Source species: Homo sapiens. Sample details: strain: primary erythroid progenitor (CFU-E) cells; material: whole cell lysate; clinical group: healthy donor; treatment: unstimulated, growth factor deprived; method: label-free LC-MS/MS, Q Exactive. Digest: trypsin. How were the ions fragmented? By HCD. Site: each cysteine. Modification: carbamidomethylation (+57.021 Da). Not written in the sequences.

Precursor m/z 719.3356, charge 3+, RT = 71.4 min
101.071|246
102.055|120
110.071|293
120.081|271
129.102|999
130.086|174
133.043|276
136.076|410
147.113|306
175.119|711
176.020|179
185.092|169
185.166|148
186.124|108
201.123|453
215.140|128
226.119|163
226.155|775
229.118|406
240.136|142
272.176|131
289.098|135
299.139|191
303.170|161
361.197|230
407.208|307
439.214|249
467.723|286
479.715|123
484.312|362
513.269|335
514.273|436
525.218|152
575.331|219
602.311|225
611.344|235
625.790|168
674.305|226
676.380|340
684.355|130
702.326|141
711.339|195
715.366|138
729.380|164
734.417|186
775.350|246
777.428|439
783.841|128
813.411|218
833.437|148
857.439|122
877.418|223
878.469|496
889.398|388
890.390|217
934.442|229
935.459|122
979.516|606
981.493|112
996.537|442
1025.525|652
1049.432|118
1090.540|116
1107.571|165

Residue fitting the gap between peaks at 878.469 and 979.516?
The gap comes to 101.047. The residue that fits is threonine (T), residue mass 101.048.

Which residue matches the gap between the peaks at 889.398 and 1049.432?
The interval measures 160.034 and matches cysteine (C) with carbamidomethylation, residue mass 160.031.

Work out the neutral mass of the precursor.
M = (m/z − 1.00728) × 3 = 2154.985 Da.

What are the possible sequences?
1. RAGTQCTNCQTTTTTLWR (99%)

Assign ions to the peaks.
101.071 = immonium Q, 133.043 = immonium C(cam), 175.119 = y1+, 361.197 = y2+, 514.273 = b5+, 525.218 = b9++, 575.331 = y4+, 625.790 = y10-NH3++, 674.305 = b6+, 676.380 = y5+, 775.350 = b7+, 777.428 = y6+, 878.469 = y7+, 889.398 = b8+, 979.516 = y8+, 1049.432 = b9+, 1090.540 = y9-NH3+, 1107.571 = y9+

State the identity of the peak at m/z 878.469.
At m/z 878.469 the ion is y7+, which denotes the last 7 residues (TTTTLWR), charge 1+.

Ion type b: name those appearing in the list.
b5, b6, b7, b8 and b9.

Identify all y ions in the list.
y1, y2, y4, y5, y6, y7, y8 and y9.

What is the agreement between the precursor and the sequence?
By calculation the m/z is 719.3372, which means an error of -2.3 ppm.